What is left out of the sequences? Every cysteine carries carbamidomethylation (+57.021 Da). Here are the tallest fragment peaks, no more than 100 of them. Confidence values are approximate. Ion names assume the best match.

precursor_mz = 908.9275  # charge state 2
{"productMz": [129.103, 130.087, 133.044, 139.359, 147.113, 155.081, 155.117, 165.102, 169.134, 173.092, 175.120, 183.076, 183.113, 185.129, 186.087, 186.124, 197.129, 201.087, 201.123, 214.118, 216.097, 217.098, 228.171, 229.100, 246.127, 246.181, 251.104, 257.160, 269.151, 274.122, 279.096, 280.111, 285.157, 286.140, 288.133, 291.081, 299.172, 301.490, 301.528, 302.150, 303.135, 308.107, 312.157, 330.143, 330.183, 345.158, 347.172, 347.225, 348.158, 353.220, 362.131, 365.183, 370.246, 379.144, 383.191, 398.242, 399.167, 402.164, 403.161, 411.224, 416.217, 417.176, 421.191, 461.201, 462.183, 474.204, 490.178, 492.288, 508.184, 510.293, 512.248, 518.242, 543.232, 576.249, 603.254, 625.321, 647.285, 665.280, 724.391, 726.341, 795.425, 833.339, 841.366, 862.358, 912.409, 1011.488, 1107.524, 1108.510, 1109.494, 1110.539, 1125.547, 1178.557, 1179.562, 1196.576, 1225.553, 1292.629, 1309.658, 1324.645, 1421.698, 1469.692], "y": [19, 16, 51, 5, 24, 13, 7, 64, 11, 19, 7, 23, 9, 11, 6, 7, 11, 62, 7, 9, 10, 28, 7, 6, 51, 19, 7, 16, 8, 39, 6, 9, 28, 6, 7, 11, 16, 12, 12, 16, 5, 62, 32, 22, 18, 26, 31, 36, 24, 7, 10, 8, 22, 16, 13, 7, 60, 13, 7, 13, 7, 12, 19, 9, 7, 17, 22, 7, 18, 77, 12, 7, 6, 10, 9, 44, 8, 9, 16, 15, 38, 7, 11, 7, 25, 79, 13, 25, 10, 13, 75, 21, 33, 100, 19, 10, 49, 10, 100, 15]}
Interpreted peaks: {"y1": 147.113, "y2": 246.181, "y3": 347.225, "y4": 510.293, "y5": 625.321, "y6": 724.391, "y7": 795.425, "y9": 1011.488, "y10": 1125.547, "y11": 1196.576, "y12": 1309.658, "y13": 1469.692, "b2": 201.087, "b3": 348.158, "b4": 508.184, "y1-H2O": 129.103, "y1-NH3": 130.087, "y2-H2O": 228.171, "y4-H2O": 492.288, "y10-H2O": 1107.524, "y10-NH3": 1108.510, "y11-H2O": 1178.557, "y11-NH3": 1179.562, "y12-NH3": 1292.629, "y13-H2O(2+)": 726.341, "b2-H2O": 183.076, "b3-H2O": 330.143, "b4-H2O": 490.178, "b5-H2O": 603.254, "a2": 173.092, "internal TV-H2O": 183.113, "internal LA": 185.129, "internal AN": 186.087, "internal TV": 201.123, "internal NT": 216.097, "internal CL-CO": 246.127, "internal DY-CO": 251.104, "internal CL": 274.122, "internal DY": 279.096, "internal FC-CO": 280.111, "internal DAV": 286.140, "internal LAN": 299.172, "internal FC": 308.107, "internal CLA": 345.158, "internal AFC": 379.144, "internal ANTD": 402.164, "internal FCL": 421.191, "immonium C(cam)": 133.044}
Rank 1: EAFCLANTDAVDYTVK
Probability correct: 99%
Modified residues: only the fixed ones
Molecular formula: C79H121N19O28S
Theoretical neutral mass: 1815.8349 Da
Precursor error: +3.0 ppm
Backbone bonds with an ion: 13 of 15
Protein: Lysyl oxidase family protein (OGH68_17655, A0ABY6IB94)
Species: Streptomyces peucetius
Order taken from the database: E1-A2, T8-D9

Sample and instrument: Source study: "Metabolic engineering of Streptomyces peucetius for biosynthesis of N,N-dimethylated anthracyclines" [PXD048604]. The biological material was derived from Streptomyces peucetius subsp. caesius. The sample was digested using trypsin. Instrument and fragmentation method: Q Exactive HF, HCD.